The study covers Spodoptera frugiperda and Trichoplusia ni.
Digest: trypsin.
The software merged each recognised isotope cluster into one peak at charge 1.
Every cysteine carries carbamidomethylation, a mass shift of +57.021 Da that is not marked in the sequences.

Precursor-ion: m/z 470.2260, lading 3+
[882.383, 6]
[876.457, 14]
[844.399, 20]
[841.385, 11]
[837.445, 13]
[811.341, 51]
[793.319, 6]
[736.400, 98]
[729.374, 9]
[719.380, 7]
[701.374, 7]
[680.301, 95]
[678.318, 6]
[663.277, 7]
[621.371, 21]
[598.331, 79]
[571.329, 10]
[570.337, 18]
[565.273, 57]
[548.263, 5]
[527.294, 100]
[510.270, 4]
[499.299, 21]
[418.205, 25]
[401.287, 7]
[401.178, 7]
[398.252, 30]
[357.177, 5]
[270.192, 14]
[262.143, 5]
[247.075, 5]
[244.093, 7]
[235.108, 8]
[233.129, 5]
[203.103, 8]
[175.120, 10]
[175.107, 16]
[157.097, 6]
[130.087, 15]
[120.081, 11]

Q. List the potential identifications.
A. {"RLQEAMDFNER": "99%"}

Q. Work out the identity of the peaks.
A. 120.08 imm. F, 175.12 y1, 244.09 NE internal, 247.08 MD internal, 270.19 b2, 398.25 b3, 401.18 y3-NH3, 418.21 y3, 499.30 a4, 510.27 b4-NH3, 527.29 b4, 565.27 y4, 570.34 a5, 598.33 b5, 663.28 y5-NH3, 680.30 y5, 701.37 a6, 729.37 b6, 811.34 y6, 844.40 b7, 882.38 y7